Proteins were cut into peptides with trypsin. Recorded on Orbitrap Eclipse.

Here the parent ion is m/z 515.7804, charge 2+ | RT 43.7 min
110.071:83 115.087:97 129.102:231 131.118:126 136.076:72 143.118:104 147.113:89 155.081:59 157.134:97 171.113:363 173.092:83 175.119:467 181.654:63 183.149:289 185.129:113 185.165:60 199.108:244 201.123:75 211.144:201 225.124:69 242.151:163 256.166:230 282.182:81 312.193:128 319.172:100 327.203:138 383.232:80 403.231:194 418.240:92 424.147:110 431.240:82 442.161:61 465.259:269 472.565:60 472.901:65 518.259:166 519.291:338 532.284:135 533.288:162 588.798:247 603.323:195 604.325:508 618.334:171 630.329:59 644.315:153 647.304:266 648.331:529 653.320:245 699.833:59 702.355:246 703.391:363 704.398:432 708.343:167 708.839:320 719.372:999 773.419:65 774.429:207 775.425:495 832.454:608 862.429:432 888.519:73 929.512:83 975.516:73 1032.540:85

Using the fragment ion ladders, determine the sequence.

In neutral form, the 2+ precursor at m/z 515.7804 has a mass of 1029.546 Da.

y series (read from the C-terminus; start 19.018, water plus a proton):
y1 175.119: +156.101 = R
y3 319.172: +144.053 = possibly G + S (order not shown)
y4 418.240: +99.068 = V
y5 519.291: +101.051 = T
y6 648.331: +129.040 = E
y7 719.372: +71.041 = A
y8 832.454: +113.082 = L/I
y9 929.512: +97.058 = P
How far from the last y ion to MH+? 101.04 = T

b ions, from the N-terminus, starting at a proton (1.007):
b2 199.108: +198.101 = possibly P + T (order not shown)
b3 312.193: +113.085 = L/I
b4 383.232: +71.039 = A

Combined: TPLAETV<gap 144.053>R. These steps give only the mass of each gap. I and L are not distinguished.

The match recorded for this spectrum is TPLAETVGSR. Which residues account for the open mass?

GS accounts for the 144.053 gap (calc. 144.053).
Peptide mass: 1029.545 Da (calculated).

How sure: very strong, 99%
Fragment ions: 719.372 = y7, 832.454 = y8, 648.331 = y6, 175.119 = y1, 171.113 = a2, 519.291 = y5, 465.259 = y9++, 199.108 = b2, 312.193 = b3, 319.172 = y3, 418.240 = y4, 929.512 = y9, 282.182 = internal PLA, 383.232 = b4, 630.329 = y6-H2O
Probable second peptide in the scan: IQEGSGLSKEDIDR, 3+, precursor 516.26. Ions: 242.151 = b2, 403.231 = y3, 518.259 = y4, 647.304 = y5, 862.429 = y7, 975.516 = y8, 1032.540 = y9